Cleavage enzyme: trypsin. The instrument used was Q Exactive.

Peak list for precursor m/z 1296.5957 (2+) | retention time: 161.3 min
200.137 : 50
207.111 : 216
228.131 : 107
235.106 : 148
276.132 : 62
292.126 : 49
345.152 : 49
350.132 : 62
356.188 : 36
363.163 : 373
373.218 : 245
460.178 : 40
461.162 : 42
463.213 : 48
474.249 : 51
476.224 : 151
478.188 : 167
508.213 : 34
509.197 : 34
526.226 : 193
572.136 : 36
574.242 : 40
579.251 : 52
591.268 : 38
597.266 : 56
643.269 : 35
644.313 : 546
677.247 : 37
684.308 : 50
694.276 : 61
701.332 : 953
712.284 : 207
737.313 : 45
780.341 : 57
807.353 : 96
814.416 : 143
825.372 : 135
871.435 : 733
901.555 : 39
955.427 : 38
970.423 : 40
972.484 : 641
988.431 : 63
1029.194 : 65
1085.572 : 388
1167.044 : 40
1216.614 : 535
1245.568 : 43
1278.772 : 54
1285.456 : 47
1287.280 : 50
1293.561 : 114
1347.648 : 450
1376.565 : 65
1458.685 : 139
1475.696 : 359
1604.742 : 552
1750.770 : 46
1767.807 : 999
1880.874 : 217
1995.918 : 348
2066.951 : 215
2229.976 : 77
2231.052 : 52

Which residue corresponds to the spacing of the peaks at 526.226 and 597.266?
A gap of 71.040 fits alanine (A), residue mass 71.037.

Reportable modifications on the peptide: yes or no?
No, none.

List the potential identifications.
SFQYADIYEQMMLTGLGPACPTR
Chance of being right: 0.99

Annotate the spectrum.
y16+ (1767.807), y7+ (701.332), y9+ (871.435), y10+ (972.484), y15+ (1604.742), y6+ (644.313), y12+ (1216.614), y13+ (1347.648), y11+ (1085.572), b3+ (363.163), y14+ (1475.696), y18+ (1995.918), y3+ (373.218), y17+ (1880.874), a2+ (207.111), y19+ (2066.951), b6+ (712.284), b4+ (526.226), int(QYAD) (478.188), y4+ (476.224), b2+ (235.106), y8+ (814.416), y14-NH3+ (1458.685), b7+ (825.372), int(GLG) (228.131), b7-H2O+ (807.353), b11+ (1376.565), b8+ (988.431), int(FQ) (276.132), int(YAD) (350.132), b6-H2O+ (694.276), b5+ (597.266), b5-H2O+ (579.251), y7-NH3+ (684.308), b3-H2O+ (345.152), int(QY) (292.126), int(YADI) (463.213), y16-NH3+ (1750.770), b8-H2O+ (970.423), y3-NH3+ (356.188), b4-NH3+ (509.197), b4-H2O+ (508.213)

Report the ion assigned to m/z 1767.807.
m/z 1767.807 corresponds to y16+, i.e. the last 16 residues (YEQMMLTGLGPACPTR), charge 1+.